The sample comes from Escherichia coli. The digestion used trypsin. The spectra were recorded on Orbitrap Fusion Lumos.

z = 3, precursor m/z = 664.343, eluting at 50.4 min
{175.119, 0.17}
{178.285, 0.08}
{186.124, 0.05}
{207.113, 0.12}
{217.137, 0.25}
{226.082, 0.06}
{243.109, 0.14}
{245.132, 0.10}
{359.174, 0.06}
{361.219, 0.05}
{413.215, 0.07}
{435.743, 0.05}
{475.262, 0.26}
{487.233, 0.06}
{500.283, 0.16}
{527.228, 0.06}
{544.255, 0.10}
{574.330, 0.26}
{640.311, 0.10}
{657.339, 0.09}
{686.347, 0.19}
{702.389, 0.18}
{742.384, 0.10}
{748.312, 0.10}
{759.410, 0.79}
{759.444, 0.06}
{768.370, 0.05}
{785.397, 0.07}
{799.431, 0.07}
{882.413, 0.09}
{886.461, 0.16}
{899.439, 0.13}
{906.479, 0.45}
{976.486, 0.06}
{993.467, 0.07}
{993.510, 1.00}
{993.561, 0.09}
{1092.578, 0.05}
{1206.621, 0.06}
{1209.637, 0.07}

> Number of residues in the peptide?
Its length is 18 residues.

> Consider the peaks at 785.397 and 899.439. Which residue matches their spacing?
Observed difference: 114.042. Matching residue: asparagine (N). Residue mass: 114.043.

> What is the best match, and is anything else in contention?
{"MLNQGLQNVSFGQVNSVR": "99%"}

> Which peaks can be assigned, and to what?
y1 = 175.119 | a2 = 217.137 | int(NQ) = 243.109 | b2 = 245.132 | b3 = 359.174 | y3 = 361.219 | int(LNQG) = 413.215 | y4 = 475.262 | b4 = 487.233 | b5-NH3 = 527.228 | b5 = 544.255 | y5 = 574.330 | b6-NH3 = 640.311 | b6 = 657.339 | y6 = 702.389 | y7-NH3 = 742.384 | y7 = 759.410 | b7-NH3 = 768.370 | b7 = 785.397 | b8-NH3 = 882.413 | b8 = 899.439 | y8 = 906.479 | y9-NH3 = 976.486 | y9 = 993.510 | y10 = 1092.578 | y11 = 1206.621

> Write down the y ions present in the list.
y1, y3, y4, y5, y6, y7, y8, y9, y10 and y11.

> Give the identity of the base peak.
At m/z 993.510 the ion is y9, which denotes the last 9 residues (SFGQVNSVR), charge 1+.